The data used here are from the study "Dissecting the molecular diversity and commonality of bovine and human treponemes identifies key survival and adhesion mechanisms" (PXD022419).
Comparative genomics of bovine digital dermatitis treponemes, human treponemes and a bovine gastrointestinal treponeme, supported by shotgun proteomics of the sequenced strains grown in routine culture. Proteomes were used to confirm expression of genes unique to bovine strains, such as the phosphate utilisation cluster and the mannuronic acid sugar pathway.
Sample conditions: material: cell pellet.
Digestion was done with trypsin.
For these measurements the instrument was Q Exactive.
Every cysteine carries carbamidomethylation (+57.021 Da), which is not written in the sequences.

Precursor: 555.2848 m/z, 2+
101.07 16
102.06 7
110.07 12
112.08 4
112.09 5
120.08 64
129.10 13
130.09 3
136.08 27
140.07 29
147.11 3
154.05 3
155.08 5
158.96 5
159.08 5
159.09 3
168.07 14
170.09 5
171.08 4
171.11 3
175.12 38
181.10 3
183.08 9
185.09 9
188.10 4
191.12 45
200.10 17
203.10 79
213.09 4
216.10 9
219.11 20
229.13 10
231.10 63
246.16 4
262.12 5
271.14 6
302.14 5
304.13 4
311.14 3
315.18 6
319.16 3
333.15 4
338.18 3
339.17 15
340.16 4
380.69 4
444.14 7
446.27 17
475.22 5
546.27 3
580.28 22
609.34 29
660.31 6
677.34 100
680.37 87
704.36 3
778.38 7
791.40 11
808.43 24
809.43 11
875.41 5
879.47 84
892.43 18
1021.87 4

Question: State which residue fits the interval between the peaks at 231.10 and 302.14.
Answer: A difference of 71.04 is observed; it matches alanine (A), residue mass 71.04.

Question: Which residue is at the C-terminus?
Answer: Arginine, symbol R.

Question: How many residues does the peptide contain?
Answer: 10 amino acid residues.

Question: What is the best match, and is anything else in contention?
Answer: TEAQAYSLAR (very strong, 99%)

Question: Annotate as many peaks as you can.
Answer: [(101.07, "imm. Q"), (102.06, "imm. E"), (112.09, "imm. R-NH3"), (136.08, "imm. Y"), (175.12, "y1"), (200.10, "int. AQ"), (203.10, "a2"), (213.09, "b2-H2O"), (229.13, "y2-NH3"), (231.10, "b2"), (246.16, "y2"), (271.14, "int. AQA"), (302.14, "b3"), (446.27, "y4"), (546.27, "p-H2O(2+)"), (609.34, "y5"), (680.37, "y6"), (791.40, "y7-NH3"), (808.43, "y7"), (879.47, "y8")]
Likely co-fragmented peptide: AFNTPGGQYR/2 at m/z 555.77, with b2 219.11, b3 333.15, y2 338.18, y5 580.28, y6 677.34, y8 892.43